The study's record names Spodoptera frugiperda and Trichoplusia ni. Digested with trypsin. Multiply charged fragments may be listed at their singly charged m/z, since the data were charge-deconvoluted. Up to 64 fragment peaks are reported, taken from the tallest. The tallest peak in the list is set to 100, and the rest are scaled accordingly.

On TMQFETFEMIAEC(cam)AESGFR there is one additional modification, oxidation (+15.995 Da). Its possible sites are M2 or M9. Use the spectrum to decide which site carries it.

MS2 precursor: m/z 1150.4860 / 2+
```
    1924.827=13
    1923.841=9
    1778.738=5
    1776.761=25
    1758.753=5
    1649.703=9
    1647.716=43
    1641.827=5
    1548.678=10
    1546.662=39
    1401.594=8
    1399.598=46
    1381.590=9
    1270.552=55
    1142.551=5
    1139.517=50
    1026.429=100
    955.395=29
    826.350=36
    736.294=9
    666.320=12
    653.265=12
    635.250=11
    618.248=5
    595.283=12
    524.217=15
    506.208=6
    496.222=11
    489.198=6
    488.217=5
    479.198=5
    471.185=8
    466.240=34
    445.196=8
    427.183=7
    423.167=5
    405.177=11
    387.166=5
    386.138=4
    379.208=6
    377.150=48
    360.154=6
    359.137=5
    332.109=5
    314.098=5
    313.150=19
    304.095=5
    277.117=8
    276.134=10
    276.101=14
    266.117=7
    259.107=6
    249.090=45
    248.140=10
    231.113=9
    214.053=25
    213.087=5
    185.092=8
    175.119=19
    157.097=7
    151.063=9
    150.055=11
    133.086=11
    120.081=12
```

The site that agrees with b3 at 377.150, y11 at 1270.552 and y12 at 1399.598 is M2 and not M9. The answer is M2, corresponding to TM(ox)QFETFEMIAEC(cam)AESGFR.

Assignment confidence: 0.99
Fragment assignments: 175.119 is y1 +R, 379.208 is y3 +GF, 466.240 is y4 +S, 595.283 is y5 +E, 666.320 is y6 +A, 826.350 is y7 +C(cam), 955.395 is y8 +E, 1026.429 is y9 +A, 1139.517 is y10 +I, 1270.552 is y11 +M, 1399.598 is y12 +E, 1546.662 is y13 +F, 1647.716 is y14 +T, 1776.761 is y15 +E, 1923.841 is y16 +F, 249.090 is b2 +TM(ox), 377.150 is b3 +Q, 524.217 is b4 +F, 653.265 is b5 +E, 1381.590 is y12-H2O, 1758.753 is y15-H2O, 185.092 is b2-CH4SO, 313.150 is b3-CH4SO, 359.137 is b3-H2O, 506.208 is b4-H2O, 635.250 is b5-H2O, 736.294 is b6-H2O, 496.222 is a4, 248.140 is QF-CO internal, 259.107 is FE-H2O internal, 276.101 is M(ox)Q internal, 276.134 is QF internal, 277.117 is FE internal, 387.166 is QFE-H2O internal, 405.177 is QFE internal, 423.167 is M(ox)QF internal, 120.081 is F immonium